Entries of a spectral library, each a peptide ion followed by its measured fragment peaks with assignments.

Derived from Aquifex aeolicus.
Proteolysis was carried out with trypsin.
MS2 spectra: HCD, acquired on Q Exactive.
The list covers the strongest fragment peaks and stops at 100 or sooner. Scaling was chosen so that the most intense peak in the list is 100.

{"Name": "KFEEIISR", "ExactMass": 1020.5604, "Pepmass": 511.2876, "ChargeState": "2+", "msms": [[153.102,2.5],[158.093,1.9,"y1-NH3+"],[163.086,2.3],[171.113,2.3],[171.256,1.2],[175.119,10.3,"y1+"],[181.097,42.6],[186.894,1.4],[201.124,1.5,"IS internal"],[224.138,1.8],[231.149,9.9],[243.132,1.6,"EI internal"],[244.165,3.3],[244.386,1.2],[245.124,3.3,"y2-NH3+"],[247.108,6.5],[249.123,1.9,"FE-CO internal"],[258.160,3.7,"b2-H2O+"],[259.143,3.7,"b2-NH3+"],[262.150,5.8,"y2+"],[276.170,6.4,"b2+"],[277.119,3.3,"FE internal"],[303.144,2.0],[320.172,2.2],[372.175,2.0,"EEI internal"],[375.235,7.1,"y3+"],[387.202,4.1,"b3-H2O+"],[388.186,1.6,"b3-NH3+"],[389.678,1.8],[405.212,1.5,"b3+"],[406.162,4.1,"FEE internal"],[435.232,2.7],[447.211,9.8],[454.218,4.1],[459.188,3.6],[462.734,3.2],[476.728,7.7],[488.257,1.8],[488.320,14.8,"y4+"],[490.251,1.8],[494.267,2.7],[502.258,5.6],[502.774,20.6,"precursor-NH3++"],[534.255,2.7,"b4+"],[543.353,1.5],[544.363,1.7],[546.297,1.9],[563.330,24.5],[598.260,2.6],[617.362,24.5,"y5+"],[619.348,1.9,"a5+"],[647.336,2.1,"b5+"],[661.335,1.9],[678.349,7.1],[702.421,1.8],[703.421,2.0],[706.358,2.7],[713.320,1.7],[728.396,5.5,"y6-H2O+"],[746.404,75.4,"y6+"],[760.425,2.0,"b6+"],[765.451,2.7],[770.419,1.9],[824.384,2.7],[825.406,1.8],[841.419,25.4],[851.403,6.5],[857.466,1.8],[864.990,1.5],[875.460,2.9,"y7-H2O+"],[881.100,1.6],[893.472,100.0,"y7+"],[903.458,4.5],[907.426,5.0],[924.460,3.3],[948.493,24.7],[952.452,12.7]]}
Estimated confidence: 99%

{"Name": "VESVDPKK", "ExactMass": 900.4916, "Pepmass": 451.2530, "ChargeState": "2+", "msms": [[159.361,7.7],[162.091,8.7],[175.119,27.4],[190.701,7.8],[195.113,31.5],[201.123,83.6,"a2+"],[204.134,15.9],[212.140,8.7],[217.503,7.8],[219.939,7.6],[225.098,21.5],[226.154,46.3,"PK internal"],[229.119,47.1,"b2+"],[353.736,8.2],[354.706,17.1],[355.202,10.0],[372.262,100.0,"y3+"],[372.575,8.2],[373.205,13.4],[386.703,41.2],[413.218,10.7],[487.293,12.1,"y4+"],[505.265,13.2],[611.354,12.2],[629.211,8.4],[662.366,14.2],[673.387,99.9,"y6+"],[675.352,25.8],[688.402,16.9],[708.402,9.7],[732.091,9.8],[772.403,19.6],[774.391,14.7],[784.416,11.3,"y7-H2O+"],[802.434,46.3,"y7+"]]}
Estimated confidence: 95%